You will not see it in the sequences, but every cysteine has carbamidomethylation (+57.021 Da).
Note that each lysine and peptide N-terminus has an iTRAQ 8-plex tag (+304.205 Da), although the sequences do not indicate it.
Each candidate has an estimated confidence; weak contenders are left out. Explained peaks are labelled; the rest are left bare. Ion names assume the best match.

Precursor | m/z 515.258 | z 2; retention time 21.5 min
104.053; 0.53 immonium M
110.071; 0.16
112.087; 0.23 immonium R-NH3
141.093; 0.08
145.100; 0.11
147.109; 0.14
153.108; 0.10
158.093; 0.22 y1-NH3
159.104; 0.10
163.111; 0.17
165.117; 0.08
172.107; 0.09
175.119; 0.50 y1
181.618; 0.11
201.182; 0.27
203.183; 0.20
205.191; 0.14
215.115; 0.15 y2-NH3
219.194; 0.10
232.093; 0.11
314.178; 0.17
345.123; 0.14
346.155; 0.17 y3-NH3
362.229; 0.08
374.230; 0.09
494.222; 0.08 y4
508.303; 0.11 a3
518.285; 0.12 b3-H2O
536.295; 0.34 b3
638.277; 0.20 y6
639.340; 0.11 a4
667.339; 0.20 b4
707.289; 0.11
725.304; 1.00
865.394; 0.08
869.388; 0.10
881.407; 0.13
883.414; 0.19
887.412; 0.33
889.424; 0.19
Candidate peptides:
* SGSMMGR (confident, 98%)
Elemental formula: C33[13C]7H72N13[15N]O13S2
Measured neutral mass: 1028.501 Da

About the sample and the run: The sample was sourced from Capra hircus. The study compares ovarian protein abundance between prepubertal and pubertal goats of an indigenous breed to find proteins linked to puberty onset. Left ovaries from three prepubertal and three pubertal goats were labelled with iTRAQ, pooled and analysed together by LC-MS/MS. Sample details: strain: Anhui white goat; material: ovary; itraq mix: prepubertal and pubertal ovaries. The peptides result from digestion with trypsin. The mass spectrometer used for acquisition was Q Exactive HF.